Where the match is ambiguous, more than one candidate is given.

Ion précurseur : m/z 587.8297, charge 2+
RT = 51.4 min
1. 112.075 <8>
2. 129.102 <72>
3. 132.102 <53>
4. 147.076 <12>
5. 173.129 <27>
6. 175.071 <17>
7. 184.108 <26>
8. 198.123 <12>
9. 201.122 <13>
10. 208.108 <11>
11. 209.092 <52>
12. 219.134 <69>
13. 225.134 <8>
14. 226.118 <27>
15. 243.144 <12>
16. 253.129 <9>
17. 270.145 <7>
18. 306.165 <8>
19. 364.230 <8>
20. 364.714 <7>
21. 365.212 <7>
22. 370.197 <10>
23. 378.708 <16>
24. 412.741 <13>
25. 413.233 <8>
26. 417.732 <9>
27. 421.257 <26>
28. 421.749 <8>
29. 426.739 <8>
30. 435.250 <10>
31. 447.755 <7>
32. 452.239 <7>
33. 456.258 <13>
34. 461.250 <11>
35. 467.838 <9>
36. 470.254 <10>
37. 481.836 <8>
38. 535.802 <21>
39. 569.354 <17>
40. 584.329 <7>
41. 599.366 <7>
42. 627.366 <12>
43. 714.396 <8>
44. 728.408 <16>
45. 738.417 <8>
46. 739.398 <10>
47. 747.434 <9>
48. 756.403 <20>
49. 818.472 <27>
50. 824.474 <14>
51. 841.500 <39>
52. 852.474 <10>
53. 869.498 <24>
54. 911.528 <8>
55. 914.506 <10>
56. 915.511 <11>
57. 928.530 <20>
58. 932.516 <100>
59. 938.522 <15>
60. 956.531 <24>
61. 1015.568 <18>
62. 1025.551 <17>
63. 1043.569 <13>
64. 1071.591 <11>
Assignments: 132.102 y1 +I; 219.134 y2 +S; 306.165 y3 +S; 747.434 y7; 818.472 y8 +A; 932.516 y9 +N; 243.144 b2 +NK; 584.329 b5 +NAR; 756.403 b7 +AT; 378.708 b7++; 869.498 b8 +L; 435.250 b8++; 956.531 b9 +S; 1043.569 b10 +S; 201.122 y2-H2O; 365.212 y7-H2O++; 914.506 y9-H2O; 225.134 b2-H2O; 226.118 b2-NH3; 739.398 b7-NH3; 370.197 b7-NH3++; 852.474 b8-NH3; 426.739 b8-NH3++; 938.522 b9-H2O; 470.254 b9-NH3++; 1025.551 b10-H2O; 841.500 a8; 928.530 a9; 1015.568 a10; 147.076 SS-CO internal; 175.071 SS internal; 915.511 y9-H2O iso1
Suggested sequence: NKNARATLSSI
Estimated probability: 0.99
Elemental formula: C48H87N17O17 | Monoisotopic mass: 1173.6466 Da | Error: -1.5 ppm | Matched intensity: 58% | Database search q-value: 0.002 | Species: Homo sapiens | Observed mass: 1173.645 Da

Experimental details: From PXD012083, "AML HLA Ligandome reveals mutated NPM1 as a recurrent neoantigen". Derived from Homo sapiens. Sample details: material: peripheral blood mononuclear cells; clinical group: acute myeloid leukemia; extract: HLA-bound peptides (immunoprecipitation). These peptides were analyzed without prior protease digestion. The fragments were produced by HCD.